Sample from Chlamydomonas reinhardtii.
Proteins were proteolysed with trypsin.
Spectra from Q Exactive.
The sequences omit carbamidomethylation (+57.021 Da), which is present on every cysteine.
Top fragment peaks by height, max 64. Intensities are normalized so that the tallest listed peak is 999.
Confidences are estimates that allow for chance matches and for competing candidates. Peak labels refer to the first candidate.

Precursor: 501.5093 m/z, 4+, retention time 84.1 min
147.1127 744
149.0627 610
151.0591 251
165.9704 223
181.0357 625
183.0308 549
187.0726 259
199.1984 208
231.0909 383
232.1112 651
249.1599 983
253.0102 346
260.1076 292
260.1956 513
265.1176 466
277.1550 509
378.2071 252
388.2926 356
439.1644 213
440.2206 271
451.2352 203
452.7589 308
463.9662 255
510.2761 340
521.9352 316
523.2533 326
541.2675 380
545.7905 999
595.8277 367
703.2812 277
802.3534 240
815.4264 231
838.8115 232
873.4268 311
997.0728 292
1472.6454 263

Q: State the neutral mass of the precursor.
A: Subtract 1.00728 from the m/z and multiply the result by 4: 2002.008 Da.

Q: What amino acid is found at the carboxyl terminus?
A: K, lysine.

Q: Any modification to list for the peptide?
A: No reportable modification.

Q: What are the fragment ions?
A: 147.1127 (y1+ +K); 260.1956 (y2+ +L); 388.2926 (y3+ +K); 452.7589 (y8++); 510.2761 (y9++ +D); 545.7905 (y10++ +A); 521.9352 (y14+++); 277.1550 (b2+ +YL); 440.2206 (b3+ +Y); 541.2675 (b4+ +T); 523.2533 (b4-H2O+); 249.1599 (a2+); 187.0726 (int AD); 232.1112 (int CV-CO); 260.1076 (int CV); 265.1176 (int YT)

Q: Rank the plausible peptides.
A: YLYTLCVADSDKADKLK
Chance of being right: 0.99
Also possible: n/a

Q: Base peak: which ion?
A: Peak at m/z 545.7905, assigned y10++: the last 10 residues (ADSDKADKLK), charge 2+.

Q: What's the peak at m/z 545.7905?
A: That's y10++ at m/z 545.7905, in other words the last 10 residues (ADSDKADKLK), charge 2+.